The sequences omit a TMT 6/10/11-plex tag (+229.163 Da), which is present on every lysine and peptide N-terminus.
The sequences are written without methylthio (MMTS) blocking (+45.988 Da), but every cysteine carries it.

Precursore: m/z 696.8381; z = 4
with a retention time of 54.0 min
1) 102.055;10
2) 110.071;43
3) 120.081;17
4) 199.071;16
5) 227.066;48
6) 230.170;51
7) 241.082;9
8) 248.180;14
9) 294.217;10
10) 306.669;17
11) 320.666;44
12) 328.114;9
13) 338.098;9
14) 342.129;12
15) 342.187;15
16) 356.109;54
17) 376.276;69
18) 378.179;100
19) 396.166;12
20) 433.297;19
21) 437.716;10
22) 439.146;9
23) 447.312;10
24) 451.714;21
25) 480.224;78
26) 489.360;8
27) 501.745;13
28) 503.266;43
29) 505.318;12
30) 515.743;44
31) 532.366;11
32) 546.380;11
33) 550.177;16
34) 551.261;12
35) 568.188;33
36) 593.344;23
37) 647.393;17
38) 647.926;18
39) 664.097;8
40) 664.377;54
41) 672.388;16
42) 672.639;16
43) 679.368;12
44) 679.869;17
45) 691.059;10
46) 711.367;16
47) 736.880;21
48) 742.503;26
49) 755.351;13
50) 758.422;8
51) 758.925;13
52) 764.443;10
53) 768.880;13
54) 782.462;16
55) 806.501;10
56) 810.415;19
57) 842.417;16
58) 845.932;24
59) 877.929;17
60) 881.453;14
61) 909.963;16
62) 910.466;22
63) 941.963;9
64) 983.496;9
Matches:
- SGEHDFGAAFDGDGDRN[Deamidated]M[Oxidation]ILGK - fairly confident
Mods: deamidation on N17 and oxidation on M18
Chemical formula: C113[13C]8H184N30[15N]2O41S
Calculated monoisotopic mass: 2783.3227 Da
Share of listed intensity explained: 58%
Species: Mus musculus
Neutral mass: 2783.323 Da
Stretches of unproven order: S1-E3, G12-N17, M18-I19
Identified fragments: y1 = 376.276 | y2 = 433.297 | y3 = 546.380 | y5 = 806.501 | y11^2 = 711.367 | y12^2 = 768.880 | y13^2 = 842.417 | y14^2 = 877.929 | y16^2 = 941.963 | b3 = 503.266 | b4^2 = 320.666 | b5 = 755.351 | b5^2 = 378.179 | b6^2 = 451.714 | b7^2 = 480.224 | b8^2 = 515.743 | b9^2 = 551.261 | y5-CH4SO = 742.503 | y11-CH4SO^2 = 679.368 | y12-CH4SO^2 = 736.880 | y13-CH4SO^2 = 810.415 | y14-CH4SO^2 = 845.932 | y16-CH4SO^2 = 909.963 | imm. E = 102.055 | imm. H = 110.071 | imm. F = 120.081 | tag ion = 230.170 | y11-CH4SO^2 M+1 = 679.869 | y16-CH4SO^2 M+1 = 910.466

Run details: Taxon: Mus musculus. Sample details: strain: C57BL/6J; material: quadriceps muscle; extract: TiO2 phosphopeptide enrichment (acetyl-lysine flow-through); sex: female; mixed groups: young, aged, aged + Corylin, pooled reference. Protein cleavage by trypsin. Instrument | Orbitrap Fusion Lumos.